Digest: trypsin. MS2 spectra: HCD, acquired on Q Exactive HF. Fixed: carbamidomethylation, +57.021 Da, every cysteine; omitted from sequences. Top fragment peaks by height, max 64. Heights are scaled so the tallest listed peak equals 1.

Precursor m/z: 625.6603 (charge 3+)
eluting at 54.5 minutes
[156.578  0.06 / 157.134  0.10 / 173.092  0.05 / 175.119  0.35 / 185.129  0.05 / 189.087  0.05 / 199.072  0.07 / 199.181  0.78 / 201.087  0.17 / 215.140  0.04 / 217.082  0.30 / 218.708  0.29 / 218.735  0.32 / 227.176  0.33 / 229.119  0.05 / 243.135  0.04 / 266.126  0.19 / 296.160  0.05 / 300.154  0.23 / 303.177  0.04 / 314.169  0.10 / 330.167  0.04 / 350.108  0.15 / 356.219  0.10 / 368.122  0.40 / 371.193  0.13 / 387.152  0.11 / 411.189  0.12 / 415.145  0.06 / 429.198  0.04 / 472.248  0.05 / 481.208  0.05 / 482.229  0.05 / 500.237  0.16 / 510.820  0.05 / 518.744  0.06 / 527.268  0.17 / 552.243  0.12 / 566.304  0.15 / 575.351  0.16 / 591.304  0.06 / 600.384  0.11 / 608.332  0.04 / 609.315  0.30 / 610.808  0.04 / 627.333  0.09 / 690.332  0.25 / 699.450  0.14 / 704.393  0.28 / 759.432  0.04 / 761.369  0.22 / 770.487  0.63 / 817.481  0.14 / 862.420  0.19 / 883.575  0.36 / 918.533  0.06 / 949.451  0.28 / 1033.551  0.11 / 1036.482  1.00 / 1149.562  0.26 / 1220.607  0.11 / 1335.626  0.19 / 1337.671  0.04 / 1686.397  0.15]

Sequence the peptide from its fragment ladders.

The precursor ion at m/z 625.6603 carries charge 3+, so its neutral mass is 1873.959 Da.

y series, read from the C-terminus, beginning at water plus a proton (19.018):
y1 175.119: +156.101 = R
y2 303.177: +128.058 = Q
y4 527.268: +224.091 = maybe H + S; order not shown
y5 690.332: +163.064 = Y
y6 761.369: +71.037 = A
y7 862.420: +101.051 = T
y8 949.451: +87.031 = S
y9 1036.482: +87.031 = S
y10 1149.562: +113.080 = L/I
y11 1220.607: +71.045 = A
y12 1335.626: +115.019 = D
From the last y ion up to MH+: 539.34 = an open gap

b series (read from the N-terminus; start 1.007, a proton):
b2 227.176: +226.169 = a mass that would fit L/I + L/I
b3 356.219: +129.043 = E

Between the cleavages of b 356.219 and y 1335.626, by the precursor mass: 184.13 = maybe A + L/I; order not shown

From these steps alone: <226.169>E<184.13>DALSSTAY<224.091>QR. Any L could be I.

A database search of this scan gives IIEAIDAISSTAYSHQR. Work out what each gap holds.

- II: calculated 226.168, observed 226.169
- AI: calculated 184.121, observed 184.13
- SH: calculated 224.091, observed 224.091
Its calculated mass is 1873.953 Da, and the precursor gives 1873.959.

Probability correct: 99%
Labelled peaks: 1036.482: y_9, 199.181: a_2, 175.119: y_1, 227.176: b_2, 949.451: y_8, 1149.562: y_10, 690.332: y_5, 300.154: int(AID), 761.369: y_6, 1335.626: y_12, 862.420: y_7, 266.126: int(HQ), 527.268: y_4, 201.087: int(EA), 371.193: int(AIDA), 1220.607: y_11, 356.219: b_3, 157.134: int(AI-CO), 314.169: int(IEA), 518.744: y_9++, 229.119: int(ID), 296.160: int(IEA-H2O), 185.129: int(AI), 173.092: int(TA), 189.087: int(ST), 303.177: y_2, 215.140: int(IE-CO), 610.808: y_11++, 243.135: int(IE), 429.198: int(EAID)
Probably co-isolated: DTDTLESLSLR [z=2] - 217.082: b_2, 575.351: y_5, 704.393: y_6, 817.481: y_7, 1033.551: y_9